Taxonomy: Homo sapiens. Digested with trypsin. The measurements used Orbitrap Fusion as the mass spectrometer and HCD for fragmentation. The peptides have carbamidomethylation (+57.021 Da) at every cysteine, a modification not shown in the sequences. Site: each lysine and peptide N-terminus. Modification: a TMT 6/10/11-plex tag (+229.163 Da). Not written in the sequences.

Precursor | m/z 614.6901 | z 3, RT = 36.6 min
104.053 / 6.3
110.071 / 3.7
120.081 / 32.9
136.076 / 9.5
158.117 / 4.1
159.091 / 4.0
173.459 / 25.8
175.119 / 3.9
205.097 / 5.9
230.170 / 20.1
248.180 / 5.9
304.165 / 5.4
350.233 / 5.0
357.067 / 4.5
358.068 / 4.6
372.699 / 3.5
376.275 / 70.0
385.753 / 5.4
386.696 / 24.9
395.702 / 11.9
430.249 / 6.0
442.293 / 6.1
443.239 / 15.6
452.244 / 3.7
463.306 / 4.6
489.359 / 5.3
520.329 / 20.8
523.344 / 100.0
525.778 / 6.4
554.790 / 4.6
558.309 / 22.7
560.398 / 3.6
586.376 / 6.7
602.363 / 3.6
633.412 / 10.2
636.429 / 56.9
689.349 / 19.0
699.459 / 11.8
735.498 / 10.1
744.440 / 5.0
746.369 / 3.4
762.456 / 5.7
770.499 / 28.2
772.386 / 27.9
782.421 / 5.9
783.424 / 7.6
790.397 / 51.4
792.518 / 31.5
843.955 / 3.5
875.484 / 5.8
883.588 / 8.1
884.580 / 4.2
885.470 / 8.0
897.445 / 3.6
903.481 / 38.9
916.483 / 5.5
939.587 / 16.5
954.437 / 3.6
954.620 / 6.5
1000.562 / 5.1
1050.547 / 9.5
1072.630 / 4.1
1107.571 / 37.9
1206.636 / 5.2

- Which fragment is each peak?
  376.275,y1 +K
523.344,y2 +F
636.429,y3 +L
735.498,y4 +V
792.518,y5 +G
939.587,y6 +F
430.249,b2 +EA
558.309,b3 +Q
689.349,b4 +M
790.397,b5 +T
903.481,b6 +I
1050.547,b7 +F
1107.571,b8 +G
1206.636,b9 +V
772.386,b5-H2O
885.470,b6-H2O
875.484,a6
205.097,FG internal
304.165,FGV internal
104.053,M immonium
120.081,F immonium
230.170,cleaved tag

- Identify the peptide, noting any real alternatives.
  EAQMTIFGVLFK, probability 0.99

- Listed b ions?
  b2, b3, b4, b5, b6, b7, b8 and b9.